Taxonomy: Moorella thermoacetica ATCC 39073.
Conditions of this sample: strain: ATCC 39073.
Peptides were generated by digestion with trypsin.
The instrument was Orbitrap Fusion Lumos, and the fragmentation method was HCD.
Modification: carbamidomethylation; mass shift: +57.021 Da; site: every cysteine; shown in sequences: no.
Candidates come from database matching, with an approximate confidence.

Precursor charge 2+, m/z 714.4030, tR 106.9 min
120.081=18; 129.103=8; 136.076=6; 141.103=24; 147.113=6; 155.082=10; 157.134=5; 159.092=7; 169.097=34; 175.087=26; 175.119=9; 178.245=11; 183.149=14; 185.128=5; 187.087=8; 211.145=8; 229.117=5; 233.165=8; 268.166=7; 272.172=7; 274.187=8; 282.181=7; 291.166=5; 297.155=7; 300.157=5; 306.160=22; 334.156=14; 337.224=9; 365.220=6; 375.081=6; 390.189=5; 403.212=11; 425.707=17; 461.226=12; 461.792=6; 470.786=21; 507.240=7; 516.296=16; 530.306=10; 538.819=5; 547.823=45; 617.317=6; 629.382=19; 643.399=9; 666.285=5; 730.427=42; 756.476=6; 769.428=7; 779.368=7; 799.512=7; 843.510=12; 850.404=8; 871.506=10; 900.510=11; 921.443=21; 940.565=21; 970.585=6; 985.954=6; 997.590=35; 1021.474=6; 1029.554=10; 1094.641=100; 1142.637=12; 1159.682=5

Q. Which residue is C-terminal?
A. It is arginine (R).

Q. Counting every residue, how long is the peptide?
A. 12 residues in total.

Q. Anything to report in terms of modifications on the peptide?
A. The answer is no.

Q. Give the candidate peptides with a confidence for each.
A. FWPGPLTLIMPR
ID confidence: probable
Other contenders: nothing close

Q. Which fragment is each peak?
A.
* 1094.64 = y10
* 547.82 = y10^2+
* 730.43 = y6
* 997.59 = y9
* 306.16 = a2
* 470.79 = y8^2+
* 940.57 = y8
* 629.38 = y5
* 120.08 = imm(F)
* 516.30 = y4
* 334.16 = b2
* 183.15 = int(PL-28)
* 843.51 = y7
* 403.21 = y3
* 155.08 = int(PG)
* 175.12 = y1
* 211.15 = int(PL)
* 268.17 = int(GPL)
* 272.17 = y2
* 159.09 = imm(W)
* 365.22 = int(PGPL)
* 538.82 = y10-18^2+